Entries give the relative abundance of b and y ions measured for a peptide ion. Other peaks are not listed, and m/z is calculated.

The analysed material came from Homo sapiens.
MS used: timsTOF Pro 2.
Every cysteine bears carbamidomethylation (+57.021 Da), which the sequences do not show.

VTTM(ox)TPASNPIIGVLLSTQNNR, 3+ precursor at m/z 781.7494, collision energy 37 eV
403.205 64 y3
531.263 36 y4
550.254 41 b5
551.304 44 y10²⁺
632.311 55 y5
712.915 85 y13²⁺
719.343 100 y6
805.376 42 b8
832.427 42 y7
897.497 52 y17²⁺
919.419 62 b9
945.511 18 y8
1044.580 38 y9
1101.601 45 y10
1129.556 34 b11
1214.685 28 y11
1299.661 33 b13
1511.814 44 b15

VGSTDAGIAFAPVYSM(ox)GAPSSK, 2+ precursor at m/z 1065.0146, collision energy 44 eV
234.145 100 y2
418.230 100 y4
531.241 78 b6
588.262 89 b7
701.346 89 b8
772.384 88 b9
780.356 70 y8
919.452 50 b10
943.419 42 y9
990.489 57 b11
1139.540 40 y11
1210.577 55 y12
1357.646 69 y13

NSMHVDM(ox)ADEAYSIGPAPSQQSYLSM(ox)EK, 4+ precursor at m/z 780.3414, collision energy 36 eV
423.191 49 y3
509.192 100 b9²⁺
510.223 78 y4
573.713 53 b10²⁺
609.232 38 b11²⁺
623.307 39 y5
657.306 86 y11²⁺
692.824 42 y12²⁺
741.351 63 y13²⁺
769.861 90 y14²⁺
786.370 40 y6
826.403 71 y15²⁺
831.312 37 b7
869.919 53 y16²⁺
873.402 55 y7
902.349 36 b8
951.451 23 y17²⁺
1017.376 27 b9
1051.491 39 y19²⁺
1129.519 43 y9
1146.419 25 b10
1217.456 40 b11
1313.604 10 y11
1380.520 50 b12
1384.641 20 y12
1467.552 38 b13
1580.636 29 b14

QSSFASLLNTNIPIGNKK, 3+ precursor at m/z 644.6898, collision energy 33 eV
446.272 53 y4
606.359 75 y11²⁺
656.409 47 y6
706.417 76 y13²⁺
741.936 100 y14²⁺
834.436 51 b8
883.536 58 y8
948.479 45 b9
1163.569 31 b11

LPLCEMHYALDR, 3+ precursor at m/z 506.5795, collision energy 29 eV
387.698 78 y6²⁺
403.230 56 y3
441.204 66 b7²⁺
474.267 100 y4
558.254 8 b9²⁺
597.755 49 y9²⁺
637.330 79 y5
654.297 52 y10²⁺
702.824 59 y11²⁺
774.389 47 y6
905.430 34 y7
1194.503 33 y9

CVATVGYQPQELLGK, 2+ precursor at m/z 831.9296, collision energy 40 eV
260.106 19 b2
317.218 46 y3
331.143 74 b3
430.302 30 y4
432.191 48 b4
531.260 31 b5
559.345 39 y5
751.344 37 b7
784.456 100 y7
879.403 37 b8
912.515 82 y8
1075.578 49 y9
1104.514 43 b10
1132.600 36 y10
1231.668 26 y11
1332.716 29 y12
1403.753 21 y13